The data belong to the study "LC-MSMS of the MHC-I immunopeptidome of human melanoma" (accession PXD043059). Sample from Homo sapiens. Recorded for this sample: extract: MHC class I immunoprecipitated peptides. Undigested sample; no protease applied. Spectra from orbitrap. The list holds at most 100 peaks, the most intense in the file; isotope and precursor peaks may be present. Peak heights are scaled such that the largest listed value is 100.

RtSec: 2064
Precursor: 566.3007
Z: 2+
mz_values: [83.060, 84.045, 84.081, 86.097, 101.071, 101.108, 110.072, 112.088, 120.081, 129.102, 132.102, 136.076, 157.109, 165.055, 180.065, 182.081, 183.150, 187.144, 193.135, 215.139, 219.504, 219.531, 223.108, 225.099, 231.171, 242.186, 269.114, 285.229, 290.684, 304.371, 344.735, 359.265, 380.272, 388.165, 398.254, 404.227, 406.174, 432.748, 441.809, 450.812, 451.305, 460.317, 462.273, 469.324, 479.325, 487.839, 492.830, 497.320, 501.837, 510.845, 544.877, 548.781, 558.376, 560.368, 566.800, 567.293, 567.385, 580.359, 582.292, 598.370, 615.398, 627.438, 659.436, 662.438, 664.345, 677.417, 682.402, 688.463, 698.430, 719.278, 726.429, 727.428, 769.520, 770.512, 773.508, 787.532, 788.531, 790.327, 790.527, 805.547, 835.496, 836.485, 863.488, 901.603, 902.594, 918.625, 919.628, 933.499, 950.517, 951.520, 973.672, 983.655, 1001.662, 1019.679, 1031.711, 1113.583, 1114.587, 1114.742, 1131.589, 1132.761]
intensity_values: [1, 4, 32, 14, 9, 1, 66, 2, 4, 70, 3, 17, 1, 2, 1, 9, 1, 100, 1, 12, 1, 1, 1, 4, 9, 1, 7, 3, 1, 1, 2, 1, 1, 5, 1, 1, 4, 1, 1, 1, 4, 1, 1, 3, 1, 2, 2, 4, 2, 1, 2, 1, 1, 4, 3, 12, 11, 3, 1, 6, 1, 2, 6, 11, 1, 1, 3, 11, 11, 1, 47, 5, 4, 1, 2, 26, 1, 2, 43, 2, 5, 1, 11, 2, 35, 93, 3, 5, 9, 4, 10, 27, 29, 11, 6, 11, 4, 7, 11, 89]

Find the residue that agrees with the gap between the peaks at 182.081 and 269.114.
With a residue mass of 87.032, serine (S) matches the gap of 87.033.

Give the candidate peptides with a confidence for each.
RLQVTQHSY
Match probability: 0.99

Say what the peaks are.
Imm-Q-NH3 (84.045), Imm-L/I (86.097), Imm-Q (101.071), Imm-H (110.072), Imm-R-NH3 (112.088), Imm-Y (136.076), y1 (182.081), y2 (269.114), b5-H2O++ (290.684), y3-H2O (388.165), b3 (398.254), y3 (406.174), a4 (469.324), b4 (497.320), b5-H2O (580.359), b5 (598.370), a6 (698.430), b6 (726.429), b6 isotope (727.428), a7 (835.496), b7 (863.488), b8-NH3 (933.499), b8 (950.517), b8 isotope (951.520), prec (1131.589)
Looks chimeric with: TIKKRFKVL/2 at m/z 566.88, with y1 (132.102), b2 (215.139), y2 (231.171), y3 (359.265), y5 (662.438), y6 (790.527), b7 (902.594), y7 (918.625), b8 (1001.662), y8 (1031.711)